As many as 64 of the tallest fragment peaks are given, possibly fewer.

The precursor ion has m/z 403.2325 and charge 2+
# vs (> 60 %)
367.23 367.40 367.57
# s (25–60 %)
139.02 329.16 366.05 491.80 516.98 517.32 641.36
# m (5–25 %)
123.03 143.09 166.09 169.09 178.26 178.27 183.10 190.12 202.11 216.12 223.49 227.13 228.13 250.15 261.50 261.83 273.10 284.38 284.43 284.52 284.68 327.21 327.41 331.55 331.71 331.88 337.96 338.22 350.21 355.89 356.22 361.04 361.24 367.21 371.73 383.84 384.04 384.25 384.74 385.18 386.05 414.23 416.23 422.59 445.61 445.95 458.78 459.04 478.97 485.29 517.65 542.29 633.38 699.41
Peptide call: TAAAVGAVF-(amid) (prob. 0.90)
Modifications: amidation on the C-terminus; Calculated monoisotopic mass: 804.4494 Da; Intensity explained: 7%; Bond coverage: 4 of 8; Protein: NADH dehydrogenase [ubiquinone] 1 alpha subcomplex subunit 11 (NDUFA11, Q86Y39); Location: 62-70; Precursor neutral mass: 804.450 Da
Peaks accounted for:
414.23 b5
542.29 b7
633.38 y7
641.36 b8

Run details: Derived from Homo sapiens. Sample conditions: material: brain tumor tissue; clinical group: medulloblastoma; extract: HLA class I immunoprecipitation (W6/32). No enzymatic digestion preceded the measurement of these peptides. Fragmentation by CID; spectra measured on Orbitrap Fusion Lumos.